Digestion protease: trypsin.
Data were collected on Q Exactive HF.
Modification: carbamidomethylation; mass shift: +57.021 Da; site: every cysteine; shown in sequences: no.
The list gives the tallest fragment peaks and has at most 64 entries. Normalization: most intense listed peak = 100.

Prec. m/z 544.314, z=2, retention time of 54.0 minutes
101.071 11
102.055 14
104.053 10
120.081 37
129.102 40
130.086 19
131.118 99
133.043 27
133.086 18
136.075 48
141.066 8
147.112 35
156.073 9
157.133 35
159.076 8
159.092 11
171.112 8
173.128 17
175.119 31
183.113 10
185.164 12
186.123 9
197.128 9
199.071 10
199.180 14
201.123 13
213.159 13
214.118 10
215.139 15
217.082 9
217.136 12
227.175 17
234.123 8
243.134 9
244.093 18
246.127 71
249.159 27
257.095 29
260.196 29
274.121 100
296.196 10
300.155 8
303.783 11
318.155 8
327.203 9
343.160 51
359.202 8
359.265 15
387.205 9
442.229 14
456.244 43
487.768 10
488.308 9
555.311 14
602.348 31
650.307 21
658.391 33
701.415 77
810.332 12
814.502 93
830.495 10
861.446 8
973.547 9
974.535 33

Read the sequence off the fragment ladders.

The precursor sits at m/z 544.314 with charge 2+, so the neutral mass is 1086.613 Da.

y series from the C-terminal end, starting value H2O + H+ (19.018):
y1 147.112: +128.094 = K
y2 260.196: +113.084 = L/I
y3 359.265: +99.069 = V
y4 488.308: +129.043 = E
y5 602.348: +114.040 = N
y6 701.415: +99.067 = V
y7 814.502: +113.087 = L/I
y8 974.535: +160.033 = C(+57.02)
From the final y ion to the whole peptide (MH+): 113.09 = L/I

Start at 1.007 (a proton) and follow the b series from the N-terminus:
b2 274.121: +273.114 = a gap that fits C(+57.02) + L/I, or S + W (order open)
b3 387.205: +113.084 = L/I

matched_peptide = LCIVNEVLK; calculated_mass = 1086.611 Da. The mass differences alone cannot distinguish L from I.

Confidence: 0.99
Assignments: immonium E at 102.055 | y1-H2O at 129.102 | y1-NH3 at 130.086 | immonium C(cam) at 133.043 | y1 at 147.112 | a2 at 246.127 | y2 at 260.196 | b2 at 274.121 | int IVN at 327.203 | int VNE at 343.160 | y3 at 359.265 | b3 at 387.205 | int VNEV at 442.229 | int IVNE at 456.244 | y8++ at 487.768 | y4 at 488.308 | y5 at 602.348 | y6 at 701.415 | y7 at 814.502 | y8 at 974.535